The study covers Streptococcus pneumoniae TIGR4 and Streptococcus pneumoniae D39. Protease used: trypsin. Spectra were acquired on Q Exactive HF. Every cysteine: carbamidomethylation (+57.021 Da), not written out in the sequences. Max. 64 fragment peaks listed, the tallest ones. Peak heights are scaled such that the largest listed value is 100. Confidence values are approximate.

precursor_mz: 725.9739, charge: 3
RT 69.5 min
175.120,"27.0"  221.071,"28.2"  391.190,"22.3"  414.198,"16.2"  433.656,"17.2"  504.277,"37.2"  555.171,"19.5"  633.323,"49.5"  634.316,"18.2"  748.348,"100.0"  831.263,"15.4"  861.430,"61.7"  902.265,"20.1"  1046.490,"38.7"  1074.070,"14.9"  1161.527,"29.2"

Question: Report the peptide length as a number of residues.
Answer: 18 residues.

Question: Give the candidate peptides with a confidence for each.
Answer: {"M[Oxidation]DEYM[Oxidation]EALDGQLDEISER": 0.99}

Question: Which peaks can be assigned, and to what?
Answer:
y1	175.120
y3	391.190
internal LDGQ	414.198
y4	504.277
b4	555.171
y5	633.323
y6	748.348
b6	831.263
y7	861.430
y10	1161.527

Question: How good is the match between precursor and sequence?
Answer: Theoretical m/z 725.9734; mass error +0.7 ppm.

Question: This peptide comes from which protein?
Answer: Non-heme iron-containing ferritin (SPD_1402, A0A0H2ZMB7, Streptococcus pneumoniae), residues 63 to 80.